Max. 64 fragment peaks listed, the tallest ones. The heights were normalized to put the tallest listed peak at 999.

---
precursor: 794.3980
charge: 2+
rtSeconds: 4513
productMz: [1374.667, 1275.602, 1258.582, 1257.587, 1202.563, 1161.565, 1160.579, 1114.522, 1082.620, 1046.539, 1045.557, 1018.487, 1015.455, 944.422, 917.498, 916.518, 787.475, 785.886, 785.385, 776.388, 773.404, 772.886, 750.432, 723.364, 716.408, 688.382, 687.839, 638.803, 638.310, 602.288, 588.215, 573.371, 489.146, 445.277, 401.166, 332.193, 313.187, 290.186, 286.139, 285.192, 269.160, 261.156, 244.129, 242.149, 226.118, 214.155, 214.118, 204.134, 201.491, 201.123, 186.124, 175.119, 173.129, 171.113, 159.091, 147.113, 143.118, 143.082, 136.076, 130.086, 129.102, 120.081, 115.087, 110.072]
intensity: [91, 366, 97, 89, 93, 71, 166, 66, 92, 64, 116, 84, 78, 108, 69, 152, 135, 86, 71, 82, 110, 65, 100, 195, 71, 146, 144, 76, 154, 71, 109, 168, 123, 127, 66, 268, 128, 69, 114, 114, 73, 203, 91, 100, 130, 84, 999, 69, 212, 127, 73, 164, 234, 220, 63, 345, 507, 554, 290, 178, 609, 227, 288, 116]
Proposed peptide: (carb)-VAVDDEEVDKIANK
Probability: 90%
Modified residues: carbamylation on the N-terminus
Precursor error: +1.7 ppm
Bond coverage: 12 of 13
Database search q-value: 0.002
Measured neutral mass: 1586.781 Da
Order not shown by the fragments: V8-D9
Peak annotations: 115.09 is a1; 129.10 is y1-H2O; 130.09 is y1-NH3; 143.08 is b1; 143.12 is internal AV-CO; 147.11 is y1; 171.11 is internal AV; 186.12 is a2; 214.12 is b2; 244.13 is y2-NH3; 261.16 is y2; 285.19 is a3; 286.14 is internal AVD; 313.19 is b3; 332.19 is y3; 401.17 is internal AVDD; 445.28 is y4; 489.15 is internal DDEE; 573.37 is y5; 638.31 is y11++; 687.84 is y12++; 723.36 is y13++; 785.39 is p-H2O++; 785.89 is p-NH3++; 787.48 is y7; 916.52 is y8; 1045.56 is y9; 1160.58 is y10; 1257.59 is y11-H2O; 1258.58 is y11-NH3; 1275.60 is y11; 1374.67 is y12

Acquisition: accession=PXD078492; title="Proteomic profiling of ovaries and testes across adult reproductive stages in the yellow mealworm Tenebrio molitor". This sample is of Tenebrio molitor origin. Sample conditions: material: ovary; time: 1 days post-eclosion. The digest was prepared with trypsin. Acquisition: HCD on Q Exactive HF.